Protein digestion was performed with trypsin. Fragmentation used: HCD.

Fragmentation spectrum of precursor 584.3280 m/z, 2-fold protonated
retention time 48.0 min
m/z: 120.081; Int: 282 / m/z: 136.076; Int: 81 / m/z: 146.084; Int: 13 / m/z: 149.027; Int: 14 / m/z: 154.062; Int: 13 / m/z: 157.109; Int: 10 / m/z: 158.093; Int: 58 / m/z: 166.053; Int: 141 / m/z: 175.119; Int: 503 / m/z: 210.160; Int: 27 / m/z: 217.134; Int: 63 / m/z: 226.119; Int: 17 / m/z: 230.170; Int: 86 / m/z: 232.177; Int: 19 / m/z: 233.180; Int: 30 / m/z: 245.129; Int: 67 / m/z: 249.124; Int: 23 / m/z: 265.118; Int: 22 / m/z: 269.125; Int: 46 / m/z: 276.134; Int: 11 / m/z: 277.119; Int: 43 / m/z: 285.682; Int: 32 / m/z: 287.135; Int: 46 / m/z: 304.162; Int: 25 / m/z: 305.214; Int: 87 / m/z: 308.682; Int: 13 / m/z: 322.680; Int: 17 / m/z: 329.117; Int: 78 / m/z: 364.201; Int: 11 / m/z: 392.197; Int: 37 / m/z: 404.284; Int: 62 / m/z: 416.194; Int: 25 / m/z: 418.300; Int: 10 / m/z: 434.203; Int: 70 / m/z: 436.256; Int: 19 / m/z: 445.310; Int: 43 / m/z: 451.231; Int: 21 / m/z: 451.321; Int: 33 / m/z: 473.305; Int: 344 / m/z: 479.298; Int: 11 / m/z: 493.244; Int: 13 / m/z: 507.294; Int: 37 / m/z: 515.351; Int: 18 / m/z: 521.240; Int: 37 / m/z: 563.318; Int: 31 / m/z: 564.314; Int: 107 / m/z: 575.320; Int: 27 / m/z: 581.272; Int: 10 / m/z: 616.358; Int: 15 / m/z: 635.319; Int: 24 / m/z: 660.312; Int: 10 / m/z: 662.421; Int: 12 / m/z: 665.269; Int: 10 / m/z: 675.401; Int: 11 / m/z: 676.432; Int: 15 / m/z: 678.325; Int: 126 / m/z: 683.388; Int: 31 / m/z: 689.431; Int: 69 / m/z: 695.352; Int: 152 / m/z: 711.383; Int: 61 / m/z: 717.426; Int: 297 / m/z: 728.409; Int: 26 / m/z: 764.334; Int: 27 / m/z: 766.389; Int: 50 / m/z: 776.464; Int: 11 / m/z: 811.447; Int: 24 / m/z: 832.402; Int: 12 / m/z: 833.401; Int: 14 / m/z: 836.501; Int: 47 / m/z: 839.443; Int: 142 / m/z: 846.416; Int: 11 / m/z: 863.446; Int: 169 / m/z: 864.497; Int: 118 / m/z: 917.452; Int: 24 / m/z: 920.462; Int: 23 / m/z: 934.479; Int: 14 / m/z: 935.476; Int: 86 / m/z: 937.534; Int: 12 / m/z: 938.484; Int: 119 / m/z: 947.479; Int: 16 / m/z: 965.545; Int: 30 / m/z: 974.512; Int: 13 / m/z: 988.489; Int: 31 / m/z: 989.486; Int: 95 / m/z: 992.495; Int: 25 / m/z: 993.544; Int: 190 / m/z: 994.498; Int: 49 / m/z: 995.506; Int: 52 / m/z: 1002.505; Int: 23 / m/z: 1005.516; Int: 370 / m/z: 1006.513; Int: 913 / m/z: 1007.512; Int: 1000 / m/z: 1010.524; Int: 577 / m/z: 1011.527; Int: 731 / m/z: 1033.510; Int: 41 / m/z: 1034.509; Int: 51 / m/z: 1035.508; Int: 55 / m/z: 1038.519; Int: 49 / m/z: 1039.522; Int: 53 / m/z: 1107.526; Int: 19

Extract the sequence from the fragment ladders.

The precursor at m/z 584.3280 with charge 2+ has a neutral mass of 1166.641 Da.

y ladder as read from the C-terminus, with water plus a proton (19.018) as the base:
y1 175.119: +156.101 = R
y2 304.162: +129.043 = E
y3 451.231: +147.069 = F
y5 695.352: +244.121 = maybe F + P, or L/I + M; order not shown
y6 766.389: +71.037 = A
From the last y ion to the intact peptide (MH+): 401.26 = P with the terminal +304.21

Reading the b ions from the N-terminus, with a proton (1.007) as the start:
b2 473.305: +472.298 = maybe A + P, after taking off the terminal +304.21; order not shown
b4 717.426: +244.121 = maybe F + P, or L/I + M; order not shown
b5 864.497: +147.071 = F
b6 993.544: +129.047 = E
Interval from the last b ion to the full peptide (MH+ less H2O): 156.09 = R

These singly charged ions give only part of the sequence: (+304.21)-PA[gap 244.121]FER.

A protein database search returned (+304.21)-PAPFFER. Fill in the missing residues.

PF accounts for the 244.121 gap (calc. 244.121).
Total: 1166.641 Da calculated, 1166.641 Da from the precursor.

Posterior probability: 0.95
Assignments: 120.081 imm. F, 157.109 y1-H2O, 158.093 y1-NH3, 175.119 y1, 287.135 y2-NH3, 304.162 y2, 305.214 whole tag, 392.197 internal PFF, 434.203 y3-NH3, 445.310 a2, 451.231 y3, 473.305 b2, 521.240 internal PFFE, 575.320 precursor-H2O(2+), 581.272 y4-NH3, 678.325 y5-NH3, 689.431 a4, 695.352 y5, 717.426 b4, 766.389 y6, 836.501 a5, 864.497 b5, 965.545 a6, 993.544 b6